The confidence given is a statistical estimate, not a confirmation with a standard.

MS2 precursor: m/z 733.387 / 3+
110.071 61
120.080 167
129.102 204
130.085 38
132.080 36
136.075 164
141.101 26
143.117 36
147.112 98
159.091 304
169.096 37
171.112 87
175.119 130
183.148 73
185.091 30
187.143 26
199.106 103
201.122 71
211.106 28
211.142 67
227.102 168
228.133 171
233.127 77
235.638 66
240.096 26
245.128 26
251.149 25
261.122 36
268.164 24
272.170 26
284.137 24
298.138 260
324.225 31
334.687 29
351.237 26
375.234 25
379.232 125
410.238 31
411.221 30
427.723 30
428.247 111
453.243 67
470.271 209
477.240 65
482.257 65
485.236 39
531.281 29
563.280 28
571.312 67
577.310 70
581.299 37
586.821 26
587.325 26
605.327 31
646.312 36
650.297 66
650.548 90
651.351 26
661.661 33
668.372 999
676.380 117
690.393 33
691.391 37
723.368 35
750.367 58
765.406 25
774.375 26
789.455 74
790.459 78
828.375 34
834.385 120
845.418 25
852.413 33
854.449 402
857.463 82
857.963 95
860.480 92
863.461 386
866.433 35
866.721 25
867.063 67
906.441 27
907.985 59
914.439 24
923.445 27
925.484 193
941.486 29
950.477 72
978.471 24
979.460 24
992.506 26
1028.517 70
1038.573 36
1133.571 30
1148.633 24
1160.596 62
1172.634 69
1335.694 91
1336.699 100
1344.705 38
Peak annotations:
175.119,y1
470.271,y4
235.638,y4 2+
571.312,y5
668.372,y6
334.687,y6 2+
854.449,y7
427.723,y7 2+
925.484,y8
1038.573,y9
1335.694,y12
857.463,y16 2+
228.133,b2
485.236,b4
750.367,b7
863.461,b8
1160.596,b11
1344.705,b13
453.243,y4-NH3
651.351,y6-NH3
211.106,b2-NH3
141.101,PA-CO internal
169.096,PA internal
171.112,PT-CO internal
183.148,IP-CO internal
199.106,PT internal
211.142,IP internal
227.102,PE internal
284.137,WP internal
298.138,PEA internal
379.232,PPAI internal
411.221,AIPE internal
482.257,PEALA internal
605.327,PPAIPE internal
159.091,imm W
857.963,y16 2+ isotope
1336.699,y12 isotope
Peptide matches:
- VQEQPPAIPEALAWPTPPTR (confidence 0.99)
Mods: none
Explained intensity: 60%
Bond coverage: 11 of 19
Protein: N-acetyllactosaminide beta-1,3-N-acetylglucosaminyltransferase 3 (B3GNT3, Q9Y2A9)

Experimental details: The sample was prepared from Homo sapiens. Proteins were cut into peptides with trypsin. These are HCD spectra.